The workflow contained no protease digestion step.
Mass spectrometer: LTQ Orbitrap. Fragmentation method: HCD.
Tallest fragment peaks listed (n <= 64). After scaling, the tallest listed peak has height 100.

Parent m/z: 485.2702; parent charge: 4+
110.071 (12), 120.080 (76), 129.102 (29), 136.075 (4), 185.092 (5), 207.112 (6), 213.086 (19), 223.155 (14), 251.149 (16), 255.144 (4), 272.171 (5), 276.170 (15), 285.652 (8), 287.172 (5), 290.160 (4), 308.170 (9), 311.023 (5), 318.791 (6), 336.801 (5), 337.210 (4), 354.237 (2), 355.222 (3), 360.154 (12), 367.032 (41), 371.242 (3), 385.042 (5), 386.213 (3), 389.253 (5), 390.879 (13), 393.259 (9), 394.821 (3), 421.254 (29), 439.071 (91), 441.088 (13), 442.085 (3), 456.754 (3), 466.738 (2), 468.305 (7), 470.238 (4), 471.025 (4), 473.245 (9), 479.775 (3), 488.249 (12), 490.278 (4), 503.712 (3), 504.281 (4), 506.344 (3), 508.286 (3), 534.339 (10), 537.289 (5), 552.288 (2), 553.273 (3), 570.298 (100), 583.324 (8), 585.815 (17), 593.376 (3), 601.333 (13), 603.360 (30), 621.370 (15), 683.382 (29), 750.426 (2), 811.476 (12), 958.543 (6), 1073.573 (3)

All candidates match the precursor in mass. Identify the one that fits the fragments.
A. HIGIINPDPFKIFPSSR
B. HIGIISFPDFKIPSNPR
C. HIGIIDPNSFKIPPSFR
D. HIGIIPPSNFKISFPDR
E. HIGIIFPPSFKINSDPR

HIGIISFPDFKIPSNPR, candidate B. A count of matched b and y ions gives 4 for A, 18 for B, 4 for C, 4 for D and 5 for E.

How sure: 0.99
Peak identities: 570.298 = y5, 120.080 = imm. F, 603.360 = b6-H2O, 683.382 = y6, 421.254 = b4, 213.086 = PD internal, 585.815 = y10 2+, 251.149 = b2, 621.370 = b6, 276.170 = FK internal, 223.155 = a2, 601.333 = PDFKI internal, 390.879 = y10 3+, 360.154 = FPD internal, 488.249 = PDFK internal, 110.071 = imm. H, 811.476 = y7, 534.339 = b5, 308.170 = b3, 393.259 = a4, 473.245 = y4, 285.652 = y5 2+, 958.543 = y8, 272.171 = y2, 185.092 = PS internal, 537.289 = y9 2+, 389.253 = FKI internal, 255.144 = y2-NH3, 504.281 = DFKI internal, 290.160 = b3-H2O, 1073.573 = y9, 506.344 = a5, 553.273 = y5-NH3, 593.376 = a6, 479.775 = y8 2+, 386.213 = y3, 750.426 = b7-H2O, 552.288 = y5-H2O